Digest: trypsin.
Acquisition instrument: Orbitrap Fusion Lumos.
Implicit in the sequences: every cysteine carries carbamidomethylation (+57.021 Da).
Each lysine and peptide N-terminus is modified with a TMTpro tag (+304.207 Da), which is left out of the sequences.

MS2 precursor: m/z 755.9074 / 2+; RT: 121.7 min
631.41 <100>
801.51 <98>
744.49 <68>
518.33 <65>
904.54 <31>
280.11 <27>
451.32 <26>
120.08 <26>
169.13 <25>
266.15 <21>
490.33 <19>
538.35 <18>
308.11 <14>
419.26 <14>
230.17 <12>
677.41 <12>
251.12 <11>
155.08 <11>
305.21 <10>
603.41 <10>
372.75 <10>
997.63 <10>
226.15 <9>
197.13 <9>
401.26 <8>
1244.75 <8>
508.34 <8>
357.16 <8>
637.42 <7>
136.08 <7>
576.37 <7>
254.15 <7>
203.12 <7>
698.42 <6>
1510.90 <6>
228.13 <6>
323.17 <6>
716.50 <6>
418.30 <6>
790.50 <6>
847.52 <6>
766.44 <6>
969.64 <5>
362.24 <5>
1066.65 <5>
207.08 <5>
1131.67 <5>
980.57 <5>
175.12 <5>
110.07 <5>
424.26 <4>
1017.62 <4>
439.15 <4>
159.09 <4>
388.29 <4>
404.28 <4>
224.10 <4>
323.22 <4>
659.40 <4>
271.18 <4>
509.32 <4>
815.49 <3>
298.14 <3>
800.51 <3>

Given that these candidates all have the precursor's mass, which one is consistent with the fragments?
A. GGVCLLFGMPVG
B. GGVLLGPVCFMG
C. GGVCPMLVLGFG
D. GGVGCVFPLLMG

Best fit: B
In terms of matched b and y ions, the counts are 4 for A, 8 for B, 3 for C and 4 for D.

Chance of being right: 99%
Peak labels: 120.08 -> immonium F | 155.08 -> internal GP | 169.13 -> internal PV-CO | 197.13 -> internal PV | 207.08 -> y2 | 254.15 -> internal GPV | 280.11 -> internal CF-CO | 305.21 -> tag ion | 308.11 -> internal CF | 357.16 -> internal PVC | 362.24 -> b1 | 419.26 -> b2 | 439.15 -> internal CFM | 490.33 -> a3 | 518.33 -> b3 | 603.41 -> a4 | 631.41 -> b4 | 716.50 -> a5 | 744.49 -> b5 | 801.51 -> b6 | 969.64 -> a8 | 997.63 -> b8